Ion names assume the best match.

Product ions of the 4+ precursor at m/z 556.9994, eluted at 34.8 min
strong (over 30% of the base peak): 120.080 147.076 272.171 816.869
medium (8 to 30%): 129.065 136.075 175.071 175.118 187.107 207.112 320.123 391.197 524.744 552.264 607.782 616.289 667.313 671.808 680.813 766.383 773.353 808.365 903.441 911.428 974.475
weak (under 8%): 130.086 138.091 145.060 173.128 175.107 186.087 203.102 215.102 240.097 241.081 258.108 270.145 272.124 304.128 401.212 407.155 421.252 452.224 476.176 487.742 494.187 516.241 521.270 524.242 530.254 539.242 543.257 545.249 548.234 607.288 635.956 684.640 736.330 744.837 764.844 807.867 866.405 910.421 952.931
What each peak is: y1 +R at 175.12, y2 +P at 272.17, y3 +E at 401.21, y4 +E at 530.25, y5 +H at 667.31, y6 +V at 766.38, y7 +H at 903.44, y7 2+ at 452.22, y8 +A at 974.48, y8 2+ at 487.74, y9 2+ +E at 552.26, y10 2+ +Q at 616.29, y11 2+ +E at 680.81, y12 2+ +Q at 744.84, y13 2+ +G at 773.35, y14 2+ +S at 816.87, y15 2+ +V at 866.41, b2 +SS at 175.07, b5 +FGD at 494.19, y9-H2O 2+ at 543.26, y10-H2O 2+ at 607.29, y10-NH3 2+ at 607.78, y11-H2O 2+ at 671.81, y12-NH3 2+ at 736.33, y13-NH3 2+ at 764.84, y14-H2O 2+ at 807.87, b3-H2O at 304.13, b5-H2O at 476.18, a2 at 147.08, internal-SG at 145.06, internal-GQ at 186.09, internal-VS at 187.11, internal-DV at 215.10, internal-QE-H2O at 240.10, internal-QE at 258.11, internal-GDV at 272.12, internal-FGD at 320.12, internal-SFGD at 407.16, immonium F at 120.08
Suggested sequence: SSFGDVSGQEQEAHVHEEPR
Match confidence: 99%
Next best: n/a
Mods: none
Theoretical neutral mass: 2223.9781 Da
Mass error: -4.3 ppm
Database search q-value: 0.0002
Protein: Putative chaperone DnaJ (NVIE_018630, A0A060HHP6)
Protein positions: 73-92
Protein's organism: Nitrososphaera viennensis
Measured neutral mass: 2223.968 Da
Order taken from the database: F3-D5

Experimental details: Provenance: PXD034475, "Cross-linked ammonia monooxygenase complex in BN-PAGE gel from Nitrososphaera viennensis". Derived from Nitrososphaera viennensis EN76. Experimental condition: strain: EN76; material: membrane protein complex (ammonia monooxygenase band); treatment: DSSO cross-linking; medium: freshwater medium with ammonium chloride and pyruvate, continuous culture; extract: DDM membrane extract, BN-PAGE band 7. The digest was prepared with trypsin. Mass spectrometer Q Exactive HF, fragmentation HCD.